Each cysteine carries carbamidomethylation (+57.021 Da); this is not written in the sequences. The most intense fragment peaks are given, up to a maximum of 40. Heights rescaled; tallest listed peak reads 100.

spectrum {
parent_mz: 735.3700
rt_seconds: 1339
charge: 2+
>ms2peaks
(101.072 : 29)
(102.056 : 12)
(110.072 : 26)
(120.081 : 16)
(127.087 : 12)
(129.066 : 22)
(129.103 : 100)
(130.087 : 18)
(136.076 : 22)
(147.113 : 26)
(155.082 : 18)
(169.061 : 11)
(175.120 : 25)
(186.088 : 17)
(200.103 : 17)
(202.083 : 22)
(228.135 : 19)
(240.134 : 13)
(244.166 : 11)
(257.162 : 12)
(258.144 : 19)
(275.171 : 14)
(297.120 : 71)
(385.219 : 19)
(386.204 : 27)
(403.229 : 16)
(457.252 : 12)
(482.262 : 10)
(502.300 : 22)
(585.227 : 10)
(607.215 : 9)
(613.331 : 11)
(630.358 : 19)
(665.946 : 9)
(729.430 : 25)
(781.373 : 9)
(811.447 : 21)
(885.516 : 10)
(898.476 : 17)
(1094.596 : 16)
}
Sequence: [Gln->pyro-Glu]-QGQSNSGVVQVQQK - 0.99
Modifications: cyclisation to pyroglutamate on the N-terminus; Theoretical neutral mass: 1468.7270 Da; Bonds covered: 9 of 13; Protein: Nucleosome-remodeling factor subunit BPTF (BPTF, Q12830); Location: 2120-2133; Organism: Homo sapiens; Precursor neutral mass: 1468.725 Da; Order taken from the database: Q1-G2, S4-S6, G7-V8
Annotation:
m/z 101.07: imm Q
m/z 129.10: y1-18
m/z 130.09: y1-17
m/z 147.11: y1
m/z 169.06: b2
m/z 257.16: y2-18
m/z 258.14: y2-17
m/z 275.17: y2
m/z 297.12: b3
m/z 385.22: y3-18
m/z 386.20: y3-17
m/z 403.23: y3
m/z 502.30: y4
m/z 585.23: b6
m/z 613.33: y5-17
m/z 630.36: y5
m/z 729.43: y6
m/z 885.52: y8

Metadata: Sample: Homo sapiens. Sample details: material: peripheral blood mononuclear cells; treatment: inflammatory stimulation plus dexamethasone; extract: nuclear proteins; method: Q Exactive LC-MS/MS. The peptides result from digestion with trypsin. Spectra were acquired by HCD fragmentation.